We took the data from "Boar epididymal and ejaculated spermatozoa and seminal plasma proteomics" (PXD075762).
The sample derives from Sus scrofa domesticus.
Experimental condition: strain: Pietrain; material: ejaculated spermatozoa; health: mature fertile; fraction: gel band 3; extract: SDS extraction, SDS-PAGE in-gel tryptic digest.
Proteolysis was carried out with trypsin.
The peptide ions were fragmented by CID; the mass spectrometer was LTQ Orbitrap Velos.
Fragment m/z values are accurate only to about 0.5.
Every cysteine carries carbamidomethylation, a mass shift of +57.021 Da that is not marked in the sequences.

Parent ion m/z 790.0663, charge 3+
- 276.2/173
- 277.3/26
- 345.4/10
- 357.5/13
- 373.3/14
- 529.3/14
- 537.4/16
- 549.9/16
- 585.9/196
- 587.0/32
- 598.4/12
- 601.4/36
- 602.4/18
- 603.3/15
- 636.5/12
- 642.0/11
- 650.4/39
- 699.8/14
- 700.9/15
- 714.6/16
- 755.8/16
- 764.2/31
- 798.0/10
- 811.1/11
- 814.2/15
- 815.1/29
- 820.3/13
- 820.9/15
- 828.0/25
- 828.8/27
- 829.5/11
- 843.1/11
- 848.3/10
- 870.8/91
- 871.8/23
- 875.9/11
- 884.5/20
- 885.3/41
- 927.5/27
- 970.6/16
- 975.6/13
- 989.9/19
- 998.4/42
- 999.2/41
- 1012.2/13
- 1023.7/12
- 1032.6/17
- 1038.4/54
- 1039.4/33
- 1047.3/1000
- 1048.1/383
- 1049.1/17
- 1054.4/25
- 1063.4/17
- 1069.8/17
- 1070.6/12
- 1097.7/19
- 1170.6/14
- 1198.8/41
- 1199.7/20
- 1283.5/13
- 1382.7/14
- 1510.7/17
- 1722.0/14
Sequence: SREPSRPSASDEVQQIPLDTR
How sure: firm
Molecular formula: C97H162N32O37
Share of listed intensity explained: 55%
Protein: Radial spoke head 6 homolog A (RSPH6A, A0A287AGL6)
Location: 31-51
Species: Sus scrofa
Neutral mass: 2367.177 Da
Order not fixed by the main ion series: S1-E3, P4-R6, P7-D11, V13-Q14, P17-D19, T20-R21
Assigned peaks:
276.2  y2
601.4  y5
1198.8  y10
828.8  y15++
998.4  y18++
585.9  b11++
650.4  b12++
764.2  b14++
828.0  b15++
1047.3  b19++
602.4  y5 isotope
1199.7  y10 isotope